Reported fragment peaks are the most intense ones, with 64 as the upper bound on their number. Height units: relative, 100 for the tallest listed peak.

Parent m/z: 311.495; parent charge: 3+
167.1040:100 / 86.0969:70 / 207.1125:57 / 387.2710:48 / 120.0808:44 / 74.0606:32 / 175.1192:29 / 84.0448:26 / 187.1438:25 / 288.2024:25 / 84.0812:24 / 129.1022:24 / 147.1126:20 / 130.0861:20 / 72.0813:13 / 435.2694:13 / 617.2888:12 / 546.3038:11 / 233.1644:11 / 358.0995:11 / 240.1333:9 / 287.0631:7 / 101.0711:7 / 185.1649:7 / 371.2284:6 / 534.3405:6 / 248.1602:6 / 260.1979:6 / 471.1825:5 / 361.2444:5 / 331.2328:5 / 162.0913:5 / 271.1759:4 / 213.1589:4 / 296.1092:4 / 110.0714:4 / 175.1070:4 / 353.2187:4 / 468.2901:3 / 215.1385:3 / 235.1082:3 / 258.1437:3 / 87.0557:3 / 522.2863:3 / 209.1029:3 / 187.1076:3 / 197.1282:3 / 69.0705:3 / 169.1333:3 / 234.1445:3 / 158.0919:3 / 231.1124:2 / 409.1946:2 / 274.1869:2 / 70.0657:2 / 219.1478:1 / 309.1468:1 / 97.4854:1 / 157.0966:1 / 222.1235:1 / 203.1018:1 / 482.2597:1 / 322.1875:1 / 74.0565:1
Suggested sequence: TTIC[Methylthio]HALK (99%)
Mods: methylthio (MMTS) blocking on C4 | Matched intensity: 32% | Neutral mass: 931.463 Da | Order not shown by the fragments: none
Fragment annotation: 147.1126 y1; 74.0606 y1²⁺; 260.1979 y2; 331.2328 y3; 468.2901 y4; 617.2888 y5; 309.1468 y5²⁺; 203.1018 b2; 129.1022 y1-H2O; 130.0861 y1-NH3; 175.1070 a2; 322.1875 int(HAL); 358.0995 int(C[Methylthio]HA); 471.1825 int(IC[Methylthio]HA); 84.0812 Imm-K-NH3; 86.0969 Imm-L/I; 110.0714 Imm-H

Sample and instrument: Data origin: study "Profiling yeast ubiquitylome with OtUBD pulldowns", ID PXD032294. Organism of origin: Saccharomyces cerevisiae. The protein sample was treated with trypsin for digestion. Data were collected on Q Exactive.